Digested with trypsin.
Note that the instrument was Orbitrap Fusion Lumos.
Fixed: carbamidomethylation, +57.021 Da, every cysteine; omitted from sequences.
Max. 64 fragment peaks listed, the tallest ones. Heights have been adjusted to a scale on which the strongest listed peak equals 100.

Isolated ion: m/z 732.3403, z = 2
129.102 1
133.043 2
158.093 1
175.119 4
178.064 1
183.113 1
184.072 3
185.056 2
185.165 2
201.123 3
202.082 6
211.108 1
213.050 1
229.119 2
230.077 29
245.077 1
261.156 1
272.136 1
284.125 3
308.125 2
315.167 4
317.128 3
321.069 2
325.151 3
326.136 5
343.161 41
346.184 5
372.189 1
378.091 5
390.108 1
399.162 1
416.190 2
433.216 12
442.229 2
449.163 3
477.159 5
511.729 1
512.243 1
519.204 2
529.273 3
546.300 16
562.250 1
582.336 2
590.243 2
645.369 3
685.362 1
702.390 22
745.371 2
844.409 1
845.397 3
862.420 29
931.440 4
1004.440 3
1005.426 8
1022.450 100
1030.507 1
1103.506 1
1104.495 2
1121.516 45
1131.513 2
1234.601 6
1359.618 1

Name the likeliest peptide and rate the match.
NDLVCCGVLSGNR [0.99]

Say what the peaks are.
133.043 is imm C(cam); 158.093 is y1-NH3; 175.119 is y1; 183.113 is internal LS-H2O; 201.123 is internal LS; 202.082 is a2; 213.050 is b2-NH3; 229.119 is internal DL; 230.077 is b2; 272.136 is y2-NH3; 315.167 is a3; 317.128 is internal CGV; 321.069 is internal CC; 325.151 is b3-H2O; 326.136 is b3-NH3; 343.161 is b3; 346.184 is y3; 372.189 is internal LSGN; 378.091 is internal CCG; 416.190 is y4-NH3; 433.216 is y4; 442.229 is b4; 477.159 is internal VCCG; 511.729 is y9++; 529.273 is y5-NH3; 546.300 is y5; 645.369 is y6; 685.362 is y7-NH3; 702.390 is y7; 844.409 is y8-H2O; 845.397 is y8-NH3; 862.420 is y8; 1004.440 is y9-H2O; 1005.426 is y9-NH3; 1022.450 is y9; 1103.506 is y10-H2O; 1104.495 is y10-NH3; 1121.516 is y10; 1234.601 is y11

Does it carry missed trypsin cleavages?
Count: 0.

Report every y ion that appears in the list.
y1, y3, y4, y5, y6, y7, y8, y9, y10 and y11.

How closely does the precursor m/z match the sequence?
Theoretical m/z 732.3401; mass error +0.2 ppm.